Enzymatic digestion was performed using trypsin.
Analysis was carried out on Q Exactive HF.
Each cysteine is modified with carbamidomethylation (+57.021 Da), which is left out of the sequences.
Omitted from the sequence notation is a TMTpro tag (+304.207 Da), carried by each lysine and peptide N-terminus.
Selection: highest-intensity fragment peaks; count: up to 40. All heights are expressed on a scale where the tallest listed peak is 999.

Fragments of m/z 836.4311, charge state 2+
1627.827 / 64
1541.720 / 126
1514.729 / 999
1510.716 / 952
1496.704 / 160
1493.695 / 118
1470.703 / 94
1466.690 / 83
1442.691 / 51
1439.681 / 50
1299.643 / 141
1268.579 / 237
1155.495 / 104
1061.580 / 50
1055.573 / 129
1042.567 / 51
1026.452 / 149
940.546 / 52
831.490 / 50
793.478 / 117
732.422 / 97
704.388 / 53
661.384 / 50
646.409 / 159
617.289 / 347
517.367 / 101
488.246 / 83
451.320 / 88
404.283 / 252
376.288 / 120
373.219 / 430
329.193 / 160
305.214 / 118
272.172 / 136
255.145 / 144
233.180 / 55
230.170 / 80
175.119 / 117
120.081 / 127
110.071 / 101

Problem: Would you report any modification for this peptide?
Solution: The answer is no.

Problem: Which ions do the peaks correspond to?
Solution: F immonium 120.081; y1+ 175.119; y2-NH3+ 255.145; y2+ 272.172; cleaved tag 305.214; y3+ 373.219; a1+ 376.288; b1+ 404.283; y4+ 488.246; b2+ 517.367; y5+ 617.289; b3+ 646.409; b4+ 793.478; b5+ 940.546; y8+ 1026.452; b6+ 1055.573; y9+ 1155.495; y10+ 1268.579; b8+ 1299.643

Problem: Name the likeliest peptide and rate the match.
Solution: VIEFFDEDTPR
Match probability: 0.99

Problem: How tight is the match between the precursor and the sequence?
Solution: Since the calculated m/z is 836.4311, the error works out to 0.0 ppm.